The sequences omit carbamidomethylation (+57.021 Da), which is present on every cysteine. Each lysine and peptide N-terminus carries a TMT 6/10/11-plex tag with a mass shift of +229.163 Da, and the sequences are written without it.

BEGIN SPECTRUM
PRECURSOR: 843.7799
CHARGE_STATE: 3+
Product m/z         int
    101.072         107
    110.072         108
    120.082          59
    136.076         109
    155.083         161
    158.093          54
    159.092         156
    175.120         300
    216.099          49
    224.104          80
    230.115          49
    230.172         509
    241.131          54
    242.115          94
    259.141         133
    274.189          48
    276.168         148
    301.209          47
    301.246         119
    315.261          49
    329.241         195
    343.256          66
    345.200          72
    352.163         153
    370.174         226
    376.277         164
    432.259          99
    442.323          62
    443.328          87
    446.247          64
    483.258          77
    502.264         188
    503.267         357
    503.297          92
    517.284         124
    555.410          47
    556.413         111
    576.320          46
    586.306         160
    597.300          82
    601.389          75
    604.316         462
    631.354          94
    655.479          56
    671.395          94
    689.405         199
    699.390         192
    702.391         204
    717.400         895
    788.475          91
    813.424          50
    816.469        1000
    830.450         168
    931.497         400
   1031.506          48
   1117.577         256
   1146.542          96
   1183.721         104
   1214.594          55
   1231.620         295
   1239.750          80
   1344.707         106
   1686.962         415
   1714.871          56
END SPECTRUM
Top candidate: DTASLVPGSQLNWTQAQAGTVR
Est. probability: 0.99
Lower-ranked matches: none
Formula: C106[13C]4H178N31[15N]O36
Explained intensity: 68%
Cleavages seen: 17 of 21
Protein: M20/M25/M40 family metallo-hydrolase (H16_B1105, Q0K278)
Position in protein: 256-277
Species: Cupriavidus necator
Measured neutral mass: 2528.318 Da
Order not shown by the fragments: P7-Q10, G19-T20
Identified fragments:
ion	m/z
y1	175.120
y2	274.189
y4	432.259
y5	503.297
y6	631.354
y7	702.391
y8	830.450
y9	931.497
y10	1117.577
y11	1231.620
y12	1344.707
b1	345.200
b2	446.247
b3	517.284
b4	604.316
b5	717.400
b6	816.469
y1-NH3	158.093
y8-NH3	813.424
y11-NH3	1214.594
b4-H2O	586.306
b5-H2O	699.390
a4	576.320
a5	689.405
a6	788.475
int PG	155.083
int SQ	216.099
int PGS-H2O	224.104
int TQ	230.115
int PGS	242.115
int PGSQ	370.174
int PGSQL	483.258
int PGSQLN	597.300
Q immonium	101.072
W immonium	159.092
whole tag	230.172

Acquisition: Taxon: Cupriavidus necator H16. Sample details: strain: H16; material: cells. Enzyme used for proteolysis: trypsin. Instrument of acquisition: Q Exactive. Fragments with a clear isotope pattern were recalculated as singly charged ions.